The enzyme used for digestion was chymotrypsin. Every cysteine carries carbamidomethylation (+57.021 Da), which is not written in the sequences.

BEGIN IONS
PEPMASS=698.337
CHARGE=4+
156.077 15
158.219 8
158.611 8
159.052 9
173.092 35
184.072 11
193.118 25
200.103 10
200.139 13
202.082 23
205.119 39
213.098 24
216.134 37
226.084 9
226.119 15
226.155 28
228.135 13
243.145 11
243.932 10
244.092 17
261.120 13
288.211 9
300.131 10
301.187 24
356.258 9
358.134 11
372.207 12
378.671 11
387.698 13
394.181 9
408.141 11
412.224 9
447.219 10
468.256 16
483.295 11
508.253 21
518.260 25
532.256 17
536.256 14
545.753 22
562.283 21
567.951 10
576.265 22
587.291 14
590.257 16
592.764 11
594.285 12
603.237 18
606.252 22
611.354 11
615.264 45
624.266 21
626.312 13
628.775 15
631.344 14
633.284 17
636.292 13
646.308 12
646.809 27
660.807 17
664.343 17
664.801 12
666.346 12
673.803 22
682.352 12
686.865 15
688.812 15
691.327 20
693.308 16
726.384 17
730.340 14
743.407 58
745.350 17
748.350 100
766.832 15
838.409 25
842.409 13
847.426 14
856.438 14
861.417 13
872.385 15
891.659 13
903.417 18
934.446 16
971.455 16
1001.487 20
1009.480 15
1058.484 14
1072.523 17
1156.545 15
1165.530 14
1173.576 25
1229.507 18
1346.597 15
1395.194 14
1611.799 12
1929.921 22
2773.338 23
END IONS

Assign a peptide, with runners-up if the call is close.
KNM(ox)AAKNSGGDAQEAKTAEEPKKEQN
Confidence: 99%

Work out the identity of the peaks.
184.072 = int(SGG-H2O), 202.082 = int(SGG), 226.119 = b2-NH3, 243.145 = b2, 244.092 = y2-NH3, 261.120 = y2, 301.187 = int(AKT), 372.207 = y6 2+, 387.698 = b7 2+, 468.256 = b5-CH4SO, 483.295 = int(EPKK), 518.260 = y4, 532.256 = b5, 545.753 = b11 2+, 587.291 = y10 2+, 611.354 = int(PKKEQ), 636.292 = b13-H2O 2+, 686.865 = y12 2+, 726.384 = y6-NH3, 743.407 = y6, 745.350 = b15 2+, 842.409 = y15-NH3 2+, 861.417 = b8, 1001.487 = y8, 1072.523 = y9, 1156.545 = y10-NH3, 1173.576 = y10, 1611.799 = y14-H2O, 1929.921 = y18

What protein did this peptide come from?
Heat shock protein hsp-6 (hsp-6, P11141), residues 632 to 657.

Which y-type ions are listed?
y2, y4, y6, y8, y9, y10, y12 and y18.

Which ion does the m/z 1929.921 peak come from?
Peak at m/z 1929.921, assigned y18: the last 18 residues (GGDAQEAKTAEEPKKEQN), charge 1+.